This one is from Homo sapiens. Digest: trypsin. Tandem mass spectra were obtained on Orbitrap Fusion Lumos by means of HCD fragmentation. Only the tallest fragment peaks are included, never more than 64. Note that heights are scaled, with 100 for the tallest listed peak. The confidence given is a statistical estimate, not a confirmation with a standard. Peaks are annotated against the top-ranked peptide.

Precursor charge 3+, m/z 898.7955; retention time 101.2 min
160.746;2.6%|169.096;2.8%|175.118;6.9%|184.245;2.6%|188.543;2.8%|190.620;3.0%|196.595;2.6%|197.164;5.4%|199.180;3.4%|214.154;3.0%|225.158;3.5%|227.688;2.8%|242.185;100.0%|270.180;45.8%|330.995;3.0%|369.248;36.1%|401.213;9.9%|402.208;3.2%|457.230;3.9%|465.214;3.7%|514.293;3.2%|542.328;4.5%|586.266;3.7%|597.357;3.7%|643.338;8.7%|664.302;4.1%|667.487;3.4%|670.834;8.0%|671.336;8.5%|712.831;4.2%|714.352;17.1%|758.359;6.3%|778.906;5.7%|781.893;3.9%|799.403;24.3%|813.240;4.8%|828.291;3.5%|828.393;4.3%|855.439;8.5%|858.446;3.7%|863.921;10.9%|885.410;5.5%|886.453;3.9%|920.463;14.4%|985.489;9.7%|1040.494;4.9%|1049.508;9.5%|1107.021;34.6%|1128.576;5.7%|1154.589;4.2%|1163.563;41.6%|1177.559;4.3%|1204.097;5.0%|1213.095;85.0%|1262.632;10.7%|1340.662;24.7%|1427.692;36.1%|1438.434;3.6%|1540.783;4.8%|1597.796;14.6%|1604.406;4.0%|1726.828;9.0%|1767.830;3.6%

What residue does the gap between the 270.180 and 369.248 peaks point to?
Difference 99.068, in line with valine (V) (residue mass 99.068).

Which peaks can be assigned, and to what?
175.118 y1, 242.185 a2, 270.180 b2, 369.248 b3, 401.213 y3, 457.230 internal VLDE, 514.293 y4, 597.357 b5, 643.338 y5, 670.834 y11(2+), 671.336 y11(2+) M+1, 714.352 y12(2+), 758.359 y6, 799.403 y14(2+), 855.439 b7, 863.921 y15(2+), 886.453 y7, 920.463 y16(2+), 1040.494 y18-H2O(2+), 1049.508 y18(2+), 1107.021 y19(2+), 1128.576 y9, 1154.589 b10, 1163.563 y20(2+), 1204.097 y21-H2O(2+), 1213.095 y21(2+), 1262.632 y22(2+), 1340.662 y11, 1427.692 y12, 1540.783 y13, 1597.796 y14, 1726.828 y15

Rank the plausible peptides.
1. [Carbamidomethyl]-LVVLDEELEGISPDELKDELPER: 85%

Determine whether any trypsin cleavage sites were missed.
Yes; the enzyme missed 1, after K17.

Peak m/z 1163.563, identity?
The m/z 1163.563 peak is y20(2+), meaning the last 20 residues (LDEELEGISPDELKDELPER), charge 2+.

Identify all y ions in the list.
y1, y3, y4, y5, y6, y7, y9, y11, y12, y13, y14, y15, y16, y18, y19, y20, y21 and y22.